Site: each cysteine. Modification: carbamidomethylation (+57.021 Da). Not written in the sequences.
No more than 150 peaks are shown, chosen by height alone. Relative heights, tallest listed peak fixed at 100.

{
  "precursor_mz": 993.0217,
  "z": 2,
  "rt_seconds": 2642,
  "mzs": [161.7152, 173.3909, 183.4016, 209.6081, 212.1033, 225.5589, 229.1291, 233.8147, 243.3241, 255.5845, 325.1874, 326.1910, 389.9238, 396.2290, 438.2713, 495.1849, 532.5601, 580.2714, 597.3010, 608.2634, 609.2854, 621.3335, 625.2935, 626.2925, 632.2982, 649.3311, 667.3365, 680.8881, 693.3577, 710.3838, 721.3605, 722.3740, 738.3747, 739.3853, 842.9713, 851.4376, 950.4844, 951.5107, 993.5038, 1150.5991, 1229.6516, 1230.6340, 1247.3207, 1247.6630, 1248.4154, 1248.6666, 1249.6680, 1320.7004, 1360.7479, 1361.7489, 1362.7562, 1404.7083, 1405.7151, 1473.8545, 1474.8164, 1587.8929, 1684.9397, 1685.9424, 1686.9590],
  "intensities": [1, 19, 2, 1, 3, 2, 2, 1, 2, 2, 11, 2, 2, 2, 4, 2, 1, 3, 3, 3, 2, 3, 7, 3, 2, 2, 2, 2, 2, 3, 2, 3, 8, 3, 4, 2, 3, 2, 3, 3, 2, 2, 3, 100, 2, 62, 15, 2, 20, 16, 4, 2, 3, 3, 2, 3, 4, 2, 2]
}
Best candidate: GGDAPNIIPSLVEGEFLTR
Estimated confidence: confident, 99%
Molecular formula: C88H141N23O29; Calculated mass: 1984.0266 Da; Share of listed intensity explained: 81%; Bonds covered: 10 of 18; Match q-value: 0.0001; From protein: Peptidase M20 domain-containing protein 2 (abgB, A0A0D8FY09); Measured neutral mass: 1984.029 Da
Ion assignments:
| m/z | ion |
|---|---|
| 1247.66 | y11 |
| 1248.67 | y11 iso1 |
| 1360.75 | y12 |
| 1361.75 | y12 iso1 |
| 1249.67 | y11 iso2 |
| 325.19 | int PNI |
| 738.37 | b8 |
| 625.29 | b7 |
| 438.27 | int PNII |
| 1684.94 | y15 |
| 1362.76 | y12 iso2 |
| 842.97 | y15^2 |
| 608.26 | b7-NH3 |
| 212.10 | int PN |
| 1473.85 | y13 |
| 597.30 | a7 |
| 950.48 | y8 |
| 722.37 | y6 |
| 626.29 | b7 iso1 |
| 710.38 | a8 |
| 1150.60 | y10 |
| 1587.89 | y14 |
| 326.19 | int PNI iso1 |
| 851.44 | y7 |
| 1685.94 | y15 iso1 |
| 1229.65 | y11-H2O |
| 1686.96 | y15 iso2 |
| 1230.63 | y11-NH3 |
| 1320.70 | b14 |
| 721.36 | b8-NH3 |
| 680.89 | y12^2 |
| 495.18 | b6-NH3 |

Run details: The biological material was derived from Ferrimicrobium acidiphilum DSM 19497. Conditions of this sample: run type: fraction series; strain: DSM 19497; material: cells; fraction: basic reverse phase fraction 11. The proteins were cleaved with trypsin. Note that the data were acquired on Orbitrap Fusion with HCD fragmentation.